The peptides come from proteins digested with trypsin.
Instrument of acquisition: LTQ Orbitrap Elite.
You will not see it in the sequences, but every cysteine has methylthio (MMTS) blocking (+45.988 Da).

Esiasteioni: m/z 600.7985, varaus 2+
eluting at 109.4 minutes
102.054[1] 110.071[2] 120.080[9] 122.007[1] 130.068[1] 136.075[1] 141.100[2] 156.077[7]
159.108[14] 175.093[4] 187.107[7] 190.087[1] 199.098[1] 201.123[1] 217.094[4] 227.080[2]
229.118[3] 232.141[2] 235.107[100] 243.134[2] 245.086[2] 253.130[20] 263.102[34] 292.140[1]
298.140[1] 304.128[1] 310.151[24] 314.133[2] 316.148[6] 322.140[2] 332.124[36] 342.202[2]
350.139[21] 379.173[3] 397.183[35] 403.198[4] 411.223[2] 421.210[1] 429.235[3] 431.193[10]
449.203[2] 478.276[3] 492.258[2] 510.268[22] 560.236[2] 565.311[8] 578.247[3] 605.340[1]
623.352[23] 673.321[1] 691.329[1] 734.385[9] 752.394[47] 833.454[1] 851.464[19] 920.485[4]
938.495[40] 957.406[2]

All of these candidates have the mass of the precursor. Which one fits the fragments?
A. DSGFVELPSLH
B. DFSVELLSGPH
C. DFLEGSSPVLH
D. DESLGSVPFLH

B (DFSVELLSGPH). How many b and y ions match? 1 for A, 14 for B, 3 for C and 1 for D.

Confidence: near certain, 99%
Annotation: 156.077 -> y1, 253.130 -> y2, 310.151 -> y3, 397.183 -> y4, 510.268 -> y5, 623.352 -> y6, 752.394 -> y7, 851.464 -> y8, 938.495 -> y9, 263.102 -> b2, 350.139 -> b3, 449.203 -> b4, 578.247 -> b5, 691.329 -> b6, 292.140 -> y3-H2O, 379.173 -> y4-H2O, 492.258 -> y5-H2O, 605.340 -> y6-H2O, 734.385 -> y7-H2O, 833.454 -> y8-H2O, 920.485 -> y9-H2O, 332.124 -> b3-H2O, 431.193 -> b4-H2O, 560.236 -> b5-H2O, 673.321 -> b6-H2O, 235.107 -> a2, 322.140 -> a3, 421.210 -> a4, 187.107 -> internal SV, 201.123 -> internal LS, 229.118 -> internal VE, 243.134 -> internal EL, 298.140 -> internal SVE-H2O, 316.148 -> internal SVE, 342.202 -> internal VEL, 429.235 -> internal SVEL, 102.054 -> Imm-E, 110.071 -> Imm-H, 120.080 -> Imm-F